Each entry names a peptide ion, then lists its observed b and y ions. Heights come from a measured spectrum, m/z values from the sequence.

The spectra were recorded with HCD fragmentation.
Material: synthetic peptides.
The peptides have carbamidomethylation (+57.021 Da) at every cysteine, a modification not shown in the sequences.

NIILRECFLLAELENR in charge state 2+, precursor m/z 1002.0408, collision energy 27
175.119; 59% y1
228.134; 24% b2
289.162; 100% y2
341.218; 24% b3
531.289; 61% y4
831.935; 20% y13 2+
945.019; 21% y15 2+
957.536; 21% y8
1264.635; 31% y10
1393.678; 28% y11
1472.793; 52% b12
1585.877; 30% b13
1714.920; 99% b14
1828.963; 32% b15

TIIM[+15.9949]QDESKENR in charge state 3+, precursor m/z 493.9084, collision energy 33
175.119; 7% y1
215.139; 36% b2
273.653; 1% y4 2+
289.162; 27% y2
317.169; 7% y5 2+
328.223; 2% b3
381.691; 3% y6 2+
418.204; 21% y3
439.204; 5% y7 2+
475.258; 1% b4
503.233; 19% y8 2+
546.299; 10% y4
576.751; 100% y9 2+
633.293; 97% y10 2+
689.835; 5% y11 2+
762.374; 22% y6
877.401; 34% y7
1005.460; 47% y8
1152.495; 3% y9

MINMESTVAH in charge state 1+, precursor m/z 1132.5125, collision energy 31
156.077; 78% y1
227.114; 73% y2
245.132; 13% b2
326.182; 32% y3
359.175; 100% b3
427.230; 31% y4
490.215; 24% b4
514.262; 48% y5
619.258; 64% b5
643.305; 15% y6
706.290; 15% b6
774.345; 11% y7
807.338; 8% b7
888.388; 39% y8
906.406; 11% b8
977.443; 7% b9

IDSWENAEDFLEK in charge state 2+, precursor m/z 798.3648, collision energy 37
147.113; 29% y1
229.118; 100% b2
276.155; 45% y2
316.150; 25% b3
389.239; 47% y3
502.230; 2% b4
536.308; 65% y4
631.272; 4% b5
651.335; 40% y5
780.377; 28% y6
816.352; 2% b7
851.415; 28% y7
945.395; 1% b8
965.457; 35% y8
1060.422; 1% b9
1094.500; 30% y9
1280.579; 4% y10
1367.611; 6% y11
1482.638; 4% y12

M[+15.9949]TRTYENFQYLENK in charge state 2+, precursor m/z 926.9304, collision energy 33
147.113; 29% y1
261.156; 100% y2
390.198; 34% y3
456.698; 12% b7 2+
503.282; 39% y4
530.232; 33% b8 2+
594.261; 19% b9 2+
666.346; 26% y5
669.302; 10% b5
675.793; 15% b10 2+
798.345; 16% b6
912.388; 37% b7
1059.456; 30% b8
1184.558; 9% y9
1187.515; 51% b9
1347.622; 8% y10
1350.578; 32% b10
1463.662; 22% b11
1592.705; 14% b12

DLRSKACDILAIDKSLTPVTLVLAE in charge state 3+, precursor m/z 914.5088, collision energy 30
148.060; 42% y1
219.098; 42% y2
229.118; 12% b2
332.182; 23% y3
385.219; 6% b3
431.250; 12% y4
473.724; 16% b8 2+
530.266; 43% b9 2+
586.808; 39% b10 2+
622.327; 66% b11 2+
678.869; 26% b12 2+
736.382; 31% b13 2+
800.430; 10% b14 2+
843.946; 12% b15 2+
900.488; 26% b16 2+
946.441; 15% b8
951.012; 100% b17 2+
1049.072; 60% b19 2+
1099.596; 85% b20 2+
1156.138; 83% b21 2+
1172.609; 11% b10
1205.672; 56% b22 2+
1243.646; 13% b11
1471.757; 8% b13

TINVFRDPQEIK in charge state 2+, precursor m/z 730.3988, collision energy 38
147.113; 69% y1
215.139; 50% b2
260.197; 37% y2
329.182; 42% b3
389.239; 12% y3
428.250; 11% b4
472.253; 2% b8 2+
517.298; 9% y4
536.283; 2% b9 2+
575.319; 2% b5
614.351; 61% y5
623.333; 6% y10 2+
729.378; 5% y6
731.420; 15% b6
846.447; 100% b7
885.479; 5% y7
943.500; 4% b8
1032.547; 27% y8
1071.558; 30% b9
1131.616; 11% y9
1200.601; 78% b10
1245.659; 46% y10
1313.685; 7% b11

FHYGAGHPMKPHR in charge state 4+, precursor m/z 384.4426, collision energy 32
175.119; 41% y1
205.119; 12% y3 2+
255.811; 14% y6 3+
269.166; 7% y4 2+
285.135; 61% b2
301.497; 4% y7 3+
312.178; 17% y2
320.505; 1% y8 3+
334.687; 4% y5 2+
383.213; 52% y6 2+
385.672; 4% b7 2+
409.231; 100% y3
417.545; 1% y11 3+
448.198; 10% b3
451.743; 5% y7 2+
463.232; 1% y12 3+
480.253; 4% y8 2+
505.219; 1% b4
515.772; 6% y9 2+
537.326; 44% y4
544.283; 34% y10 2+
576.257; 2% b5
625.814; 1% y11 2+
633.278; 16% b6
668.366; 39% y5
765.419; 72% y6
770.337; 2% b7

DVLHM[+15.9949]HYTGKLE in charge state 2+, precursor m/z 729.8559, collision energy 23
148.060; 6% y1
215.103; 4% b2
261.145; 9% y2
389.239; 4% y3
446.261; 8% y4
465.246; 10% b4
507.229; 2% b8 2+
547.309; 7% y5
566.266; 17% y9 2+
599.787; 79% b10 2+
612.281; 8% b5
622.808; 25% y10 2+
656.329; 100% b11 2+
672.342; 19% y11 2+
710.372; 5% y6
749.340; 6% b6
847.431; 8% y7
912.403; 7% b7
994.466; 6% y8
1013.451; 5% b8
1070.472; 3% b9
1131.525; 4% y9
1198.567; 3% b10